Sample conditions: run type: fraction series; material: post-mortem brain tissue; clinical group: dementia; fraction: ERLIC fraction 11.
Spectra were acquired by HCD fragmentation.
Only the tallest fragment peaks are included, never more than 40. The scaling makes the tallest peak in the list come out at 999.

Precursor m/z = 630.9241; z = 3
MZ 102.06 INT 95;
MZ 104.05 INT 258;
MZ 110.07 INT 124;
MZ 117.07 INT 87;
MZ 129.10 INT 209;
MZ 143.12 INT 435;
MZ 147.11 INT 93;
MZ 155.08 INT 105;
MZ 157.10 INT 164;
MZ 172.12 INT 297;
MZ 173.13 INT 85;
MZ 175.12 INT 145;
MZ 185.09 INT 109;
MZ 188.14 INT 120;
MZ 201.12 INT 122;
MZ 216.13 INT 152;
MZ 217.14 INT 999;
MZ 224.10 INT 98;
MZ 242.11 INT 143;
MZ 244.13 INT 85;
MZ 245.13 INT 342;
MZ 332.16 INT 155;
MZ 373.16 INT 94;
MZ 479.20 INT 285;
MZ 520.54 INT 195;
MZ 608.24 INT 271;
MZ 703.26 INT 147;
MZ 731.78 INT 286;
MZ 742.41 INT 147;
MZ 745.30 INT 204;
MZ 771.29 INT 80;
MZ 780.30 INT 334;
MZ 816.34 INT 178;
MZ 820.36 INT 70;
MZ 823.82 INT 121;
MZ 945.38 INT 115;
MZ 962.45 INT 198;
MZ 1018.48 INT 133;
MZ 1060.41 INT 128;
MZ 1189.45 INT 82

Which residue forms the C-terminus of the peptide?
R (arginine).

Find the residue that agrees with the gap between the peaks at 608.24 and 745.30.
Here the gap is 137.06, a match for histidine (H) with its residue mass of 137.06.

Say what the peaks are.
  175.12 y1
  479.20 y4
  608.24 y5
  745.30 y6
  373.16 y6(2+)
  816.34 y7
  945.38 y8
  1060.41 y9
  1189.45 y10
  703.26 y12(2+)
  731.78 y13(2+)
  780.30 y14(2+)
  520.54 y14(3+)
  823.82 y15(2+)
  245.13 b2
  332.16 b3
  771.29 y14-18(2+)
  217.14 a2
  155.08 internal PG
  157.10 internal SP-28
  173.13 internal LS-28
  185.09 internal SP
  201.12 internal LS
  224.10 internal SPG-18
  242.11 internal SPG
  102.06 E immonium
  104.05 M immonium
  110.07 H immonium

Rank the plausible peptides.
MLSPGSEEDEAHEGC[+57.0215]SR
Assignment confidence: very high
Other candidates: nothing close